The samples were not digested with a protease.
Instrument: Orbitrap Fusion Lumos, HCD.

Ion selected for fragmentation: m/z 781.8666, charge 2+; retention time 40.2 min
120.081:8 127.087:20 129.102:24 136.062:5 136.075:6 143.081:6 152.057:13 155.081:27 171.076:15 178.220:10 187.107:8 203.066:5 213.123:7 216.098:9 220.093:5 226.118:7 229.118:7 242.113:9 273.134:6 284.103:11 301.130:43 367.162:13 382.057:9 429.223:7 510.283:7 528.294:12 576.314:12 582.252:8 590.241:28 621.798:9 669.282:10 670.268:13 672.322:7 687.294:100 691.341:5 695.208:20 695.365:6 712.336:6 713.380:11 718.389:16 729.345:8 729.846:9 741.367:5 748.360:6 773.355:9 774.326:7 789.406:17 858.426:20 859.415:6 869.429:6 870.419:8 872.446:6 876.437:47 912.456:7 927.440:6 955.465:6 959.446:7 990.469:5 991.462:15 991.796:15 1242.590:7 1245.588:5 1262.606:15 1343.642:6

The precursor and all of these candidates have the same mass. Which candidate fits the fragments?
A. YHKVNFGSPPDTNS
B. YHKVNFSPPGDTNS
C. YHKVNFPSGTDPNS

B

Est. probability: 0.99
Peak identities: y7 = 687.294, b7 = 876.437, b2 = 301.130, y6 = 590.241, int(PG) = 155.081, int(PG-CO) = 127.087, b7-H2O = 858.426, b6 = 789.406, y12 = 1262.606, int(PPGD) = 367.162, y7-NH3 = 670.268, b4 = 528.294, y7-H2O = 669.282, precursor-NH3++ = 773.355, b13++ M+1 = 729.846, b11++ = 621.798, int(TN) = 216.098, imm. F = 120.081, int(PPGDTN) = 582.252, b13++ = 729.345, b3 = 429.223, y8 = 774.326, b4-H2O = 510.283, b12++ = 672.322, b11 = 1242.590, a2 = 273.134, b12 = 1343.642, b7-NH3 = 859.415, imm. Y = 136.075, y2-NH3 = 203.066, y2 = 220.093